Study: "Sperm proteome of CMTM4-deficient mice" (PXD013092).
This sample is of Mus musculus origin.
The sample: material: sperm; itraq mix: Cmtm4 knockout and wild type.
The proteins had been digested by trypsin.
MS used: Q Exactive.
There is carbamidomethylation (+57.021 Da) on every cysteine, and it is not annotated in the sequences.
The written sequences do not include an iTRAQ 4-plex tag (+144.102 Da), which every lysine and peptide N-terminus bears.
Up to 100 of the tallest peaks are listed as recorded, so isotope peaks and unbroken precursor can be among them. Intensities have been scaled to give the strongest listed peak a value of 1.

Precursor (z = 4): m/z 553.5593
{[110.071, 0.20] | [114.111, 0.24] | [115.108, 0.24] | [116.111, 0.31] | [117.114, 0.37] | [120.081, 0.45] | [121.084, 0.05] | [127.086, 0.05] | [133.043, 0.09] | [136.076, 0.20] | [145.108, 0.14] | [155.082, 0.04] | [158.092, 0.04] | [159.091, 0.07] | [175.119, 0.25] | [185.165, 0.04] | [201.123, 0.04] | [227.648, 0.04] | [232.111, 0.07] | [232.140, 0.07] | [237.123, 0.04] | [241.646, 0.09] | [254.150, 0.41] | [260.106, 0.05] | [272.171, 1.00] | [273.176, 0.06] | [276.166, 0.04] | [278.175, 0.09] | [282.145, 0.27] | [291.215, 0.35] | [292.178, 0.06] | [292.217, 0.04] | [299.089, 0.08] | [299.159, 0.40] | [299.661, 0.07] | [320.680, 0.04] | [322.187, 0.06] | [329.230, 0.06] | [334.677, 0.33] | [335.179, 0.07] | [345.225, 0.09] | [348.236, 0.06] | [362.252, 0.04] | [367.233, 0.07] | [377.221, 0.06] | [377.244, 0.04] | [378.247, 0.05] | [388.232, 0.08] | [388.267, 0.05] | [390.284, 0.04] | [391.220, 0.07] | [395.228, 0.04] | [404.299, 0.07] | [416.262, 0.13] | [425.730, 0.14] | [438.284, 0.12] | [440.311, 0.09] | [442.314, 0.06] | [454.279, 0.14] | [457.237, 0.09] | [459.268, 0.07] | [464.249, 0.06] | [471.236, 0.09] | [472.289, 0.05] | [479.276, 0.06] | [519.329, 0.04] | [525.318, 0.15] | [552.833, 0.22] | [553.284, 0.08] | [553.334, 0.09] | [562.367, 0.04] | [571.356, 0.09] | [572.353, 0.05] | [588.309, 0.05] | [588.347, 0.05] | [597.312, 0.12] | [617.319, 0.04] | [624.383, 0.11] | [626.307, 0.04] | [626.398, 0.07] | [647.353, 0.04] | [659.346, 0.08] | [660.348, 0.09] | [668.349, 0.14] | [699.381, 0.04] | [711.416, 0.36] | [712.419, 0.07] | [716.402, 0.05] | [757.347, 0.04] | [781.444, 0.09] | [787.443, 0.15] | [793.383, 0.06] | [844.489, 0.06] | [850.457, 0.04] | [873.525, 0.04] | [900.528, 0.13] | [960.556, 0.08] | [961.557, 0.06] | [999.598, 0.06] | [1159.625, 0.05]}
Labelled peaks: y1 +R at 175.12; y2 +P at 272.17; b1 +S at 232.14; b2 +L at 345.23; b3(2+) +H at 241.65; b4 +D at 597.31; b4(2+) at 299.16; b5 +A at 668.35; b5(2+) at 334.68; b6(2+) +L at 391.22; b7(2+) +C at 471.24; b15(3+) at 647.35; y1-NH3 at 158.09; internal TVKD at 588.35; imm H at 110.07; imm C(cam) at 133.04; tag ion at 145.11; reporter ion at 114.11; reporter ion at 115.11; reporter ion at 116.11; reporter ion at 117.11; y2+i at 273.18; b4(2+)+i at 299.66; b5(2+)+i at 335.18
ID: SLHDALCVLAQTVKDPR (99%)
Molecular formula: C90[13C]6H163N27[15N]2O28S
Calculated mass: 2210.2085 Da
Matched intensity: 40%
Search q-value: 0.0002
Organism: Mus musculus
Precursor neutral mass: 2210.208 Da